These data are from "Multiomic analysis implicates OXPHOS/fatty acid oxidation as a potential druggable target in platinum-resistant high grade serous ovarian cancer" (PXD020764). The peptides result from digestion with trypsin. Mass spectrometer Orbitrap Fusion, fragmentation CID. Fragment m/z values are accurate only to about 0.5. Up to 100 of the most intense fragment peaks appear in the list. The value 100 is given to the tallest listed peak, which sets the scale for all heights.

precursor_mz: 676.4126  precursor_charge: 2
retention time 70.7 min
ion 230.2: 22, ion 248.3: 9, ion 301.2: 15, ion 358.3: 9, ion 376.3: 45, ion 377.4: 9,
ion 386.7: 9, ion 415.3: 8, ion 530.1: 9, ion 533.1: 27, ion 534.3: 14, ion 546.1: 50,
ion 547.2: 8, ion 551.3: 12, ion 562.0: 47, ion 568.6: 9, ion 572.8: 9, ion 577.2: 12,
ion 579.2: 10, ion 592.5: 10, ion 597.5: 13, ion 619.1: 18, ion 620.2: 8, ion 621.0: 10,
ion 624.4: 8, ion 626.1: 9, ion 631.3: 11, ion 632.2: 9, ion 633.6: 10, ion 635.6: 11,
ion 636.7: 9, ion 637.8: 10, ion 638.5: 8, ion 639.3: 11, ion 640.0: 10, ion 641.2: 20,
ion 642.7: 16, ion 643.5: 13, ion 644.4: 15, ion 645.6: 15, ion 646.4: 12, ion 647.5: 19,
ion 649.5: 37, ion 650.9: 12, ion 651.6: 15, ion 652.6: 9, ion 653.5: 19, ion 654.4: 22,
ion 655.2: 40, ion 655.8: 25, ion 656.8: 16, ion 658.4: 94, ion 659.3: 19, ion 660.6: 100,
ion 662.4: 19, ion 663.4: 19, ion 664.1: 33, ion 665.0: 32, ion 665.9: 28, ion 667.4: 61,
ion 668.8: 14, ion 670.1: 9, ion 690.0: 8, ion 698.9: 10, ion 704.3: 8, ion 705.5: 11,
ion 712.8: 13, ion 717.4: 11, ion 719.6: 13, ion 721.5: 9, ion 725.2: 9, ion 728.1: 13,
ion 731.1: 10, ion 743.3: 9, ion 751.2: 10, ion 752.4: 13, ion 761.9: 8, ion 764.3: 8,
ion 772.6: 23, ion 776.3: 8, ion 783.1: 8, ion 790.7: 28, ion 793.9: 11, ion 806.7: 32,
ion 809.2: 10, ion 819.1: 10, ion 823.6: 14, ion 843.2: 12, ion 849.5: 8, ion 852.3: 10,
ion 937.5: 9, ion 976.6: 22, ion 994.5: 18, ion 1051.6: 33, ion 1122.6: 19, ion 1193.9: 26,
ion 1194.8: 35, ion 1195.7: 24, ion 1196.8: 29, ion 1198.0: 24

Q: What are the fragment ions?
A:
* 301.2 = b(1)
* 358.3 = b(2)
* 376.3 = y(1)
* 377.4 = y(1) 13C
* 415.3 = b(3)
* 546.1 = y(2)
* 547.2 = y(2) 13C
* 667.4 = p-H2O(2+)
* 790.7 = y(4)
* 806.7 = b(6)
* 937.5 = y(5)
* 976.6 = b(7)
* 994.5 = y(6)
* 1051.6 = y(7)

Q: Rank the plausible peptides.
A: [TMT6plex]-AGGFLMK[Acetyl]K[TMT6plex]
Confidence: secure

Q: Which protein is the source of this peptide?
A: Phosphoglycerate kinase 1 (PGK1, P00558), residues 185 to 192.

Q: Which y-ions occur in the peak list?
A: y1, y2, y4, y5, y6 and y7.

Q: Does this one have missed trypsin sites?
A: No missed sites.